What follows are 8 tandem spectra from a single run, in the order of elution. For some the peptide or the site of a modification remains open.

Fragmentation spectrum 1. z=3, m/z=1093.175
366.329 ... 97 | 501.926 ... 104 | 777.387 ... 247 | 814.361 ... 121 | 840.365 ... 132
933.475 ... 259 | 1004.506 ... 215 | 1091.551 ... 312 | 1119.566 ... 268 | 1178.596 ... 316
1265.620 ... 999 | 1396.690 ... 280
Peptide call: ELHQGSQQGTSSSGNQGSEISSSAGVSNNSLSR 60%
Neutral mass: 3276.503 Da
Identified fragments:
366.329 ... 97 none | 501.926 ... 104 none | 777.387 ... 247 y7 | 814.361 ... 121 none | 840.365 ... 132 none
933.475 ... 259 y9 | 1004.506 ... 215 y10 | 1091.551 ... 312 y11 | 1119.566 ... 268 none | 1178.596 ... 316 y12
1265.620 ... 999 y13 | 1396.690 ... 280 none

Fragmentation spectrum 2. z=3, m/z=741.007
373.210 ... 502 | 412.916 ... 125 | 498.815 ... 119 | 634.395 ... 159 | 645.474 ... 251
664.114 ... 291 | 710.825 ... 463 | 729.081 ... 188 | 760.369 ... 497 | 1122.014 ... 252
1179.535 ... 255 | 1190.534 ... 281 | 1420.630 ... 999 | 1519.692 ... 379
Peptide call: NEETEVVTETNEEKTDPEK 60%
Neutral mass: 2219.999 Da
Identified fragments:
373.210 ... 502 y3 | 412.916 ... 125 none | 498.815 ... 119 none | 634.395 ... 159 none | 645.474 ... 251 none
664.114 ... 291 none | 710.825 ... 463 y12++ | 729.081 ... 188 none | 760.369 ... 497 y13++ | 1122.014 ... 252 none
1179.535 ... 255 none | 1190.534 ... 281 y10 | 1420.630 ... 999 y12 | 1519.692 ... 379 y13

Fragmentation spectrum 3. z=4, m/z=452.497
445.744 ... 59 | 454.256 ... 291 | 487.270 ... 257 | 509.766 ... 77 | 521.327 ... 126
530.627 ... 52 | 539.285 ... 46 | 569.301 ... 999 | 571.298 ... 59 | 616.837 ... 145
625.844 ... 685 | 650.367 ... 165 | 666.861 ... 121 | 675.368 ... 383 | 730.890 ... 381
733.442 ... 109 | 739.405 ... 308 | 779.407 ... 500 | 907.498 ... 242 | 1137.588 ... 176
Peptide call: VTEQVLTEKEEAFRK 99%
Neutral mass: 1805.959 Da
Identified fragments:
445.744 ... 59 y7-NH3++ | 454.256 ... 291 y7++ | 487.270 ... 257 none | 509.766 ... 77 y8-H2O++ | 521.327 ... 126 y4
530.627 ... 52 none | 539.285 ... 46 b5-H2O | 569.301 ... 999 y9++ | 571.298 ... 59 none | 616.837 ... 145 y10-H2O++
625.844 ... 685 y10++ | 650.367 ... 165 y5 | 666.861 ... 121 y11-NH3++ | 675.368 ... 383 y11++ | 730.890 ... 381 y12-NH3++
733.442 ... 109 none | 739.405 ... 308 y12++ | 779.407 ... 500 y6 | 907.498 ... 242 y7 | 1137.588 ... 176 y9

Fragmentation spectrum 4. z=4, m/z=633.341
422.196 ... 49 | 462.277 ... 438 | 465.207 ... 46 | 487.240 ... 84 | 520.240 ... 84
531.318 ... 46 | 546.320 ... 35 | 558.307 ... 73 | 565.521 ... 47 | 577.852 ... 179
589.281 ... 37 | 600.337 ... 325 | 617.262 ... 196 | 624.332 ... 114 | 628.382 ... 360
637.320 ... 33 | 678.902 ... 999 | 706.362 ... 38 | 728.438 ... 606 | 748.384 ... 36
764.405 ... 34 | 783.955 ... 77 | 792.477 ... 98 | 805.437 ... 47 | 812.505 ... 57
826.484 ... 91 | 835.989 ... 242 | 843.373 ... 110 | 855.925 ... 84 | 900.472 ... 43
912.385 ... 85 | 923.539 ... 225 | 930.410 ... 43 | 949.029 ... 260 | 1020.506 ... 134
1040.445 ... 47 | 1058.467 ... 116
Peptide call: QPAAHEPESQVTTSVRPVQTLVR 90%
Neutral mass: 2529.335 Da
Identified fragments:
422.196 ... 49 b8-NH3++ | 462.277 ... 438 none | 465.207 ... 46 b9-H2O++ | 487.240 ... 84 b5-H2O | 520.240 ... 84 none
531.318 ... 46 none | 546.320 ... 35 none | 558.307 ... 73 none | 565.521 ... 47 none | 577.852 ... 179 y10++
589.281 ... 37 none | 600.337 ... 325 none | 617.262 ... 196 b6-NH3 | 624.332 ... 114 none | 628.382 ... 360 y11++
637.320 ... 33 none | 678.902 ... 999 y12++ | 706.362 ... 38 none | 728.438 ... 606 y13++ | 748.384 ... 36 none
764.405 ... 34 none | 783.955 ... 77 y14-NH3++ | 792.477 ... 98 y14++ | 805.437 ... 47 none | 812.505 ... 57 y7
826.484 ... 91 none | 835.989 ... 242 y15++ | 843.373 ... 110 b8-NH3 | 855.925 ... 84 none | 900.472 ... 43 none
912.385 ... 85 none | 923.539 ... 225 none | 930.410 ... 43 b9-NH3 | 949.029 ... 260 y17++ | 1020.506 ... 134 none
1040.445 ... 47 none | 1058.467 ... 116 b10-NH3

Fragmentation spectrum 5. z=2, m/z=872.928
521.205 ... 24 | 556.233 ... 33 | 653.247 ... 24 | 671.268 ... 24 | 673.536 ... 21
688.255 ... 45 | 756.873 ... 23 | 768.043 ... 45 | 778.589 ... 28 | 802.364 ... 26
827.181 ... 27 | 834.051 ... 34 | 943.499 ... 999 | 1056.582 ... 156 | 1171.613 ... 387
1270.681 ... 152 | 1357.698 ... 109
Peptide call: GENSSVDIPTQNSIQR 90%
Neutral mass: 1743.841 Da
Identified fragments:
521.205 ... 24 none | 556.233 ... 33 b6-H2O | 653.247 ... 24 none | 671.268 ... 24 b7-H2O | 673.536 ... 21 none
688.255 ... 45 none | 756.873 ... 23 none | 768.043 ... 45 none | 778.589 ... 28 none | 802.364 ... 26 b8
827.181 ... 27 none | 834.051 ... 34 none | 943.499 ... 999 y8 | 1056.582 ... 156 y9 | 1171.613 ... 387 y10
1270.681 ... 152 y11 | 1357.698 ... 109 y12

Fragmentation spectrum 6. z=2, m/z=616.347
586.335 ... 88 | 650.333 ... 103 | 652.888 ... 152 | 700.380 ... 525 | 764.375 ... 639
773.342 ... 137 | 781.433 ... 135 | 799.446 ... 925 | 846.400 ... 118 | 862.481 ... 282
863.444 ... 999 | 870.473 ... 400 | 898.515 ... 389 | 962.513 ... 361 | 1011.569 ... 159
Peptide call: GVLVVNTNLM[Oxidation]R 90%
Neutral mass: 1230.679 Da
Identified fragments:
586.335 ... 88 y5-CH4SO | 650.333 ... 103 y5 | 652.888 ... 152 none | 700.380 ... 525 none | 764.375 ... 639 y6
773.342 ... 137 none | 781.433 ... 135 none | 799.446 ... 925 y7-CH4SO | 846.400 ... 118 y7-NH3 | 862.481 ... 282 none
863.444 ... 999 y7 | 870.473 ... 400 none | 898.515 ... 389 y8-CH4SO | 962.513 ... 361 y8 | 1011.569 ... 159 none

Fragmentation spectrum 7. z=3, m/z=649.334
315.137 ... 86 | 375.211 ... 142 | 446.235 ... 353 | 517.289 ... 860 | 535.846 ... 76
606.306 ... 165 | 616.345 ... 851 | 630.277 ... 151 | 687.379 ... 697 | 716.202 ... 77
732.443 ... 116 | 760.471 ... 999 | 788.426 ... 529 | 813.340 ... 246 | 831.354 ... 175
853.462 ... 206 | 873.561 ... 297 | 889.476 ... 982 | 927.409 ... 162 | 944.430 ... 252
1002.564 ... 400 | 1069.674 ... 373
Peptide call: AENSDLNSLITTAVAAAER 90%
Organism: Arabidopsis thaliana | Neutral mass: 1944.980 Da
Identified fragments:
315.137 ... 86 none | 375.211 ... 142 none | 446.235 ... 353 y4 | 517.289 ... 860 none | 535.846 ... 76 none
606.306 ... 165 none | 616.345 ... 851 y6 | 630.277 ... 151 b6 | 687.379 ... 697 y7 | 716.202 ... 77 none
732.443 ... 116 none | 760.471 ... 999 none | 788.426 ... 529 y8 | 813.340 ... 246 b8-H2O | 831.354 ... 175 b8
853.462 ... 206 none | 873.561 ... 297 none | 889.476 ... 982 y9 | 927.409 ... 162 b9-NH3 | 944.430 ... 252 b9
1002.564 ... 400 y10 | 1069.674 ... 373 none

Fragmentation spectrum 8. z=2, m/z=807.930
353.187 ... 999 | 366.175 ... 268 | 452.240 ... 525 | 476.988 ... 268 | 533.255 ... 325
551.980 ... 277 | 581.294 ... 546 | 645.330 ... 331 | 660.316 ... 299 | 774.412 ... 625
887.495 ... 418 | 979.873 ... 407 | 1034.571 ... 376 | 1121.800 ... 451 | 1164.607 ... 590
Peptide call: [Gln->pyro-Glu]-QQIVEFILQNSGQK 90%
Neutral mass: 1613.845 Da
Identified fragments:
353.187 ... 999 b3 | 366.175 ... 268 none | 452.240 ... 525 none | 476.988 ... 268 none | 533.255 ... 325 none
551.980 ... 277 none | 581.294 ... 546 b5 | 645.330 ... 331 none | 660.316 ... 299 none | 774.412 ... 625 y7
887.495 ... 418 y8 | 979.873 ... 407 none | 1034.571 ... 376 y9 | 1121.800 ... 451 none | 1164.607 ... 590 none

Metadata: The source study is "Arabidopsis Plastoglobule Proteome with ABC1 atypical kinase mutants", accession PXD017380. The sample derives from Arabidopsis thaliana. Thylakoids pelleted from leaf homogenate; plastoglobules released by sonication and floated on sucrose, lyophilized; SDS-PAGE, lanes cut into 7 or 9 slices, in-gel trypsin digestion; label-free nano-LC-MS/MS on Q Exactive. Sample conditions: strain: Col-0; time: 2.5 weeks growth; medium: soil, 16 hour photoperiod. Proteins were digested with trypsin. Note that the instrument was Q Exactive.